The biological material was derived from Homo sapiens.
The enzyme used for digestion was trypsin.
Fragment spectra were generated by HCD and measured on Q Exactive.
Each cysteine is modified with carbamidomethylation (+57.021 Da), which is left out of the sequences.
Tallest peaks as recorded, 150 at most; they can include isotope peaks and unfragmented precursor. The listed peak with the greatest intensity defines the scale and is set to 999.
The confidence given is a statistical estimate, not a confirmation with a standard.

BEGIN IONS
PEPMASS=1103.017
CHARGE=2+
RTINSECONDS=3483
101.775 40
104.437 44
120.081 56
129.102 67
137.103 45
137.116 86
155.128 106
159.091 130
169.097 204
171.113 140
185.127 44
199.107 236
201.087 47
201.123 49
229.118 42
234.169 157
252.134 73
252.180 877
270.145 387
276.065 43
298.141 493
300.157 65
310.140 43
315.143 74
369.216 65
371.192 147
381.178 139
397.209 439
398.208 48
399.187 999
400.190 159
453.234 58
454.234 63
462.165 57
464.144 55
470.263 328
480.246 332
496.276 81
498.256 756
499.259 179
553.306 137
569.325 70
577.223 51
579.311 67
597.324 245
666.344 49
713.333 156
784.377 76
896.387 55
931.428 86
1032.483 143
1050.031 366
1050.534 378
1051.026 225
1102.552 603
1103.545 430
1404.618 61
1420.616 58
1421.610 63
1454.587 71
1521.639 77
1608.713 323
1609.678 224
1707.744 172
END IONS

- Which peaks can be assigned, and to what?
  y1 +K[Label:13C(6)15N(2)]: 155.13
y2 +P: 252.18
y4 +SD: 454.23
y5 +V: 553.31
y6 +C: 713.33
y7 +A: 784.38
y9 +TF: 1032.48
y12 +CDI: 1420.62
y14 +ST: 1608.71
b2 +TP: 199.11
b3 +A: 270.15
b4 +E: 399.19
b5 +V: 498.26
b6 +V: 597.32
y1-18: 137.12
y2-18: 234.17
b3-18: 252.13
b4-18: 381.18
b5-18: 480.25
b6-18: 579.31
b7-18: 666.34
a2: 171.11
a4: 371.19
a5: 470.26
a6: 569.33
int. PA: 169.10
int. AE: 201.09
int. EV-28: 201.12
int. EV: 229.12
int. CD: 276.07
int. PAE: 298.14
int. AEV: 300.16
int. PAEV: 397.21
int. CVSD: 462.17
int. STCD: 464.14
int. PAEVV: 496.28
F immonium: 120.08
int. PAEV isotope: 398.21
b4 isotope: 400.19
b5 isotope: 499.26
y12 isotope: 1421.61

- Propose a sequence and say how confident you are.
  TPAEVVSTCDITFACVSDPK[Label:13C(6)15N(2)] [0.99]

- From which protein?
  Cytokine-like nuclear factor N-PAC (GLYR1, Q49A26), residues 316 to 335.

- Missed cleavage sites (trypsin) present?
  The peptide contains none.

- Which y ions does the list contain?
  y1, y2, y4, y5, y6, y7, y9, y12 and y14.

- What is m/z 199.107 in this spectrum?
  The annotation at m/z 199.107 is b2, which stands for the first 2 residues (TP), charge 1+.